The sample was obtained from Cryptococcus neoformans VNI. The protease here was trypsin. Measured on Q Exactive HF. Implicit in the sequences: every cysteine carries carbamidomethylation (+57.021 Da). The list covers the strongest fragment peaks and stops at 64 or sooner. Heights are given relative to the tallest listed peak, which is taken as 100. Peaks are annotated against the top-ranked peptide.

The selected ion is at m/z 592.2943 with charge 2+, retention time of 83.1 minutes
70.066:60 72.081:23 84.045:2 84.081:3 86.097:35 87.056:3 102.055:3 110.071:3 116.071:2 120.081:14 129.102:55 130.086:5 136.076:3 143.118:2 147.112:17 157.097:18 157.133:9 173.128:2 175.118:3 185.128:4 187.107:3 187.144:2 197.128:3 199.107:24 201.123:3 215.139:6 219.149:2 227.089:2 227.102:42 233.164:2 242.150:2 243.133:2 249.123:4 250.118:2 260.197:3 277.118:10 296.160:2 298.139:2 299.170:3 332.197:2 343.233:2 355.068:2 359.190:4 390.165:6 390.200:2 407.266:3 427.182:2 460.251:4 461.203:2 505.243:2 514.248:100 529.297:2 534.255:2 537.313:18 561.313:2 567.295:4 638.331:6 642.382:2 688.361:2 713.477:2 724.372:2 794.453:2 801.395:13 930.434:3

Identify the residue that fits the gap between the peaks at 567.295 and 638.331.
Delta = 71.036; match: alanine (A) (residue mass 71.037).

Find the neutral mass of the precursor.
That works out to 1182.574 Da: (m/z − 1.00728) × 2.

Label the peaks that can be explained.
y1 +K at 147.112 | y2 +L at 260.197 | y3 +F at 407.266 | y4 +C at 567.295 | y5 +A at 638.331 | y6 +Y at 801.395 | y7 +E at 930.434 | y8^2 +P at 514.248 | b2 +GV at 157.097 | y1-NH3 at 130.086 | y8-H2O^2 at 505.243 | a2 at 129.102 | internal VP at 197.128 | internal PE-CO at 199.107 | internal PE at 227.102 | internal PEY at 390.165 | internal PEYA at 461.203 | Imm-P at 70.066 | Imm-V at 72.081 | Imm-E-H2O at 84.045 | Imm-K-NH3 at 84.081 | Imm-L/I at 86.097 | Imm-E at 102.055 | Imm-F at 120.081 | Imm-Y at 136.076

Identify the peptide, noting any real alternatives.
GVPEYACFLK
Match probability: 99%

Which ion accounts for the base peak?
m/z 514.248, ion y8^2, the last 8 residues (PEYACFLK), charge 2+.

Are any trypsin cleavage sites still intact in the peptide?
None present.